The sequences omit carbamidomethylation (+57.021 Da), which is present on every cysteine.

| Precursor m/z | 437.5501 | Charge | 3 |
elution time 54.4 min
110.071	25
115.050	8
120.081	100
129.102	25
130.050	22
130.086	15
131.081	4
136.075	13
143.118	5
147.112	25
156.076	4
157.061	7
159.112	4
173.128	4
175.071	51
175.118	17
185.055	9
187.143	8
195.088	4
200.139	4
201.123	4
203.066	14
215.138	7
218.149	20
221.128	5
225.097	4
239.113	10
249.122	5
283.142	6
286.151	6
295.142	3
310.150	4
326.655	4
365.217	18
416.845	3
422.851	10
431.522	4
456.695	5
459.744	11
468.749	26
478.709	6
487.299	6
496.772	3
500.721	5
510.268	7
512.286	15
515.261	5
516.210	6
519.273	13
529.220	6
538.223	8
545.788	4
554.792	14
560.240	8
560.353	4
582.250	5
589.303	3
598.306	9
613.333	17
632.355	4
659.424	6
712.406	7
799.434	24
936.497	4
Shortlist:
- DSATHSVTFFAK [firm, 99%]
Formula: C59H87N15O19; Calculated monoisotopic mass: 1309.6303 Da; Precursor mass error: -1.4 ppm; Cleavages seen: 11 of 11; Precursor neutral mass: 1309.628 Da; Residues whose order the peaks leave open: none
Fragment assignments: 147.112 is y1 | 218.149 is y2 | 365.217 is y3 | 512.286 is y4 | 613.333 is y5 | 712.406 is y6 | 799.434 is y7 | 936.497 is y8 | 468.749 is y8(2+) | 519.273 is y9(2+) | 554.792 is y10(2+) | 598.306 is y11(2+) | 203.066 is b2 | 129.102 is y1-18 | 130.086 is y1-17 | 200.139 is y2-18 | 201.123 is y2-17 | 459.744 is y8-18(2+) | 510.268 is y9-18(2+) | 545.788 is y10-18(2+) | 589.303 is y11-18(2+) | 185.055 is b2-18 | 175.071 is a2 | 221.128 is internal-TF-28 | 225.097 is internal-HS | 239.113 is internal-TH | 249.122 is internal-TF | 295.142 is internal-FF | 310.150 is internal-ATH | 110.071 is immonium H | 120.081 is immonium F

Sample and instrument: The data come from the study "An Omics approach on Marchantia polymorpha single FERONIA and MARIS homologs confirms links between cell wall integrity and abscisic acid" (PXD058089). Sample from Marchantia polymorpha. Sample conditions: run type: fraction series; material: thallus with rhizoids; pooled conditions: Tak-1, Tak-2, Mpfer-1, Mpmri-1; extract: strong cation exchange fractionation; fraction: SCX fraction 8. The proteins were cleaved with trypsin. Recorded with HCD fragmentation (instrument: Q Exactive Plus).